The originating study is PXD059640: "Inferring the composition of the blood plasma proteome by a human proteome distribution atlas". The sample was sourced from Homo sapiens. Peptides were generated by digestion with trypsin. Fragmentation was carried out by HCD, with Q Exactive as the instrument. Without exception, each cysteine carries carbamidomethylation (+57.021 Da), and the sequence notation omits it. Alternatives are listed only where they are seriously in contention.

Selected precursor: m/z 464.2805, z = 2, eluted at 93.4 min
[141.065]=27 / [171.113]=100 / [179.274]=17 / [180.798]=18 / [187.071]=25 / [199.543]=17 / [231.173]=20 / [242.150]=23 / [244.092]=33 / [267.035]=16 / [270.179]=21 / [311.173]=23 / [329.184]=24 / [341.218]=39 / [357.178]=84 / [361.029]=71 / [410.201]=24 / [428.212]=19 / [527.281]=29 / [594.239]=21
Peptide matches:
#1 ADGLAVIGVL	99%
Chemical formula: C42H74N10O13
Calculated monoisotopic mass: 926.5437 Da
Error: +3.0 ppm
Bonds covered: 6 of 9
Protein match: Carbonic anhydrase 1 (CA1, P00915)
Residues: 139-148
Taxon: Homo sapiens
Peptide ends: one end was not made by the enzyme
Order taken from the database: A1-D2, I7-G8, V9-L10
Fragment annotation:
  187.071 b2
  231.173 y2
  242.150 internal GLA
  244.092 b3
  270.179 y3-H2O
  329.184 a4
  341.218 internal GLAV
  357.178 b4
  410.201 b5-H2O
  428.212 b5
  527.281 b6